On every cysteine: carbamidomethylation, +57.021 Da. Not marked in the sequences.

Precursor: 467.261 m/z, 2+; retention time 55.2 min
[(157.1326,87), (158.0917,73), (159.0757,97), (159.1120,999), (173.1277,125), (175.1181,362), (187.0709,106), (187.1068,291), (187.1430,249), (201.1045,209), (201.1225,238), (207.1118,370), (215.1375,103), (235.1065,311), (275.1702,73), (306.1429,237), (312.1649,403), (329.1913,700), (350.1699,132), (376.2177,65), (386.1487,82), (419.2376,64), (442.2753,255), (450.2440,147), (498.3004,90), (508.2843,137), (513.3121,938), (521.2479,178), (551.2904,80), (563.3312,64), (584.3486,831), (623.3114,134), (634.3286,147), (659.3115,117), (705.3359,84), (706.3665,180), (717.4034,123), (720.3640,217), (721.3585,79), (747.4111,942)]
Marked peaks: 159.1120 = a2, 747.4111 = y7, 513.3121 = y5, 584.3486 = y6, 329.1913 = y3, 312.1649 = y3-NH3, 207.1118 = int(YA-CO), 175.1181 = y1, 235.1065 = int(YA), 187.1068 = b2, 442.2753 = y4, 306.1429 = int(YAA), 350.1699 = b3, 158.0917 = y1-NH3
Suggested sequence: SVYAAIPGR (99%)
Modified residues: none
Chemical formula: C42H68N12O12
Calculated monoisotopic mass: 932.5080 Da
Cleavages seen: 6 of 8
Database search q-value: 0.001
Neutral mass: 932.507 Da
Residues the ladder does not order: S1-V2, P7-G8

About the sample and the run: Proteins were digested with trypsin. MS2 spectra: HCD, acquired on Q Exactive.